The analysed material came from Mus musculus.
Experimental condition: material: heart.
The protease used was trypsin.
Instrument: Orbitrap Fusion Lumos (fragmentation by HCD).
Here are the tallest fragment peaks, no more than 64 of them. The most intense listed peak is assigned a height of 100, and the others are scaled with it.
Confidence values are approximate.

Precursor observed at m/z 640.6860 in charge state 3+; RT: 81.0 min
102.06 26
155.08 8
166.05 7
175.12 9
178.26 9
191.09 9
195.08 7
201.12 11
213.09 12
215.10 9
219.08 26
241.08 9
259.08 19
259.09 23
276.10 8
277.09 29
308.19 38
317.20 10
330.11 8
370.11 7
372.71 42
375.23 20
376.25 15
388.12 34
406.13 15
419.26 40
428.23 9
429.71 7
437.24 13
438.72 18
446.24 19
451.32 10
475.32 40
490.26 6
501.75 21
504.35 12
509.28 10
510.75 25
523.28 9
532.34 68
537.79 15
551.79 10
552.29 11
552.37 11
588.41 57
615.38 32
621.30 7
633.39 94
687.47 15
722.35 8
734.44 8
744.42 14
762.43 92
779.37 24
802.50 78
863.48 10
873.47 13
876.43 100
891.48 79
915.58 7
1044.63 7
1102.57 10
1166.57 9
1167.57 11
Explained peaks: 876.43 [y_8] | 802.50 [b_5] | 588.41 [b_3] | 475.32 [b_2] | 102.06 [immonium E] | 779.37 [y_7] | 375.23 [y_3] | 438.72 [y_8++] | 687.47 [b_4] | 376.25 [b_1] | 175.12 [y_1] | 722.35 [y_6] | 429.71 [y_8-H2O++] | 915.58 [b_6] | 621.30 [y_5] | 1044.63 [b_7] | 490.26 [y_4]
ID: [TMTpro]-AVLVDLEPGTMDSIR
Probability correct: 99%
Modifications: a TMTpro tag on the N-terminus | Elemental formula: C77[13C]7H143N19[15N]2O27S | Calculated mass: 1919.0359 Da | Mass error: +0.2 ppm | Intensity explained: 31% | Cleavages seen: 13 of 14 | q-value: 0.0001 | Protein match: Tubulin beta-1 chain (Tubb1, A2AQ07) | Order taken from the database: S13-I14